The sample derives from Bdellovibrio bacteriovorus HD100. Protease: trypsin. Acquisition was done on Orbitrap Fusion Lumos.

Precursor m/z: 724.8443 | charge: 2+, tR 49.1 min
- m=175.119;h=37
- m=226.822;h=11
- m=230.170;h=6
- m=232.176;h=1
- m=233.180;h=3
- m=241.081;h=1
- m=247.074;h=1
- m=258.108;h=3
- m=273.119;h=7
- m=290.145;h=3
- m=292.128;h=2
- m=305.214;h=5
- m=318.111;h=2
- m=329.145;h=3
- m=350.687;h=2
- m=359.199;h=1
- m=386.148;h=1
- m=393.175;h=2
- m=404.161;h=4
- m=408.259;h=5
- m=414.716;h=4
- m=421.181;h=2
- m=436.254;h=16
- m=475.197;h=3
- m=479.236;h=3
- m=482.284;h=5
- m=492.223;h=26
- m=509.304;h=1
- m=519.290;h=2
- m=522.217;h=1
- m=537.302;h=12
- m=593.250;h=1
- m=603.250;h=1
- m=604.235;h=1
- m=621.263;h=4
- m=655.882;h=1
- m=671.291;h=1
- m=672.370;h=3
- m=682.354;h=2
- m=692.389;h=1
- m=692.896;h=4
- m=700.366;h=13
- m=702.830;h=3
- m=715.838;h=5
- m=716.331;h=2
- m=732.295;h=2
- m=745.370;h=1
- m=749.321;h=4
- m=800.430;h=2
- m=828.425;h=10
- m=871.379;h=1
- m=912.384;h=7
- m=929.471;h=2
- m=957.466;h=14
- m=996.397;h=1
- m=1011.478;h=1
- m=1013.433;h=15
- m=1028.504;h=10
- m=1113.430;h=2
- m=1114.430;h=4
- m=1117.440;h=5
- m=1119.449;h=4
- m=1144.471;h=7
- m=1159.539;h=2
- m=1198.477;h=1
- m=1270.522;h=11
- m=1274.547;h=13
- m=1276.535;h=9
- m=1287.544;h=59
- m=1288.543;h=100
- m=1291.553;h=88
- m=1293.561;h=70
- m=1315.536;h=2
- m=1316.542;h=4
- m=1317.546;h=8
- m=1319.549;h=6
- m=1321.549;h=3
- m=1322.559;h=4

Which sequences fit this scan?
(tmtpro)-MTYQEAMDR
Posterior probability: 99%

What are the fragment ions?
* 175.119 = y_1
* 290.145 = y_2
* 421.181 = y_3
* 492.223 = y_4
* 621.263 = y_5
* 749.321 = y_6
* 912.384 = y_7
* 1013.433 = y_8
* 436.254 = b_1
* 537.302 = b_2
* 700.366 = b_3
* 828.425 = b_4
* 957.466 = b_5
* 1028.504 = b_6
* 1159.539 = b_7
* 273.119 = y_2-NH3
* 404.161 = y_3-NH3
* 475.197 = y_4-NH3
* 603.250 = y_5-H2O
* 604.235 = y_5-NH3
* 732.295 = y_6-NH3
* 996.397 = y_8-NH3
* 519.290 = b_2-H2O
* 682.354 = b_3-H2O
* 1011.478 = b_6-NH3
* 408.259 = a_1
* 509.304 = a_2
* 672.370 = a_3
* 800.430 = a_4
* 929.471 = a_5
* 715.838 = precursor-H2O++
* 716.331 = precursor-NH3++
* 318.111 = int. AMD
* 329.145 = int. QEA
* 393.175 = int. TYQ
* 522.217 = int. TYQE
* 305.214 = cleaved tag

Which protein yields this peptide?
Aspartate--tRNA(Asp/Asn) ligase (aspS, Q6MI59), residues 315 to 323.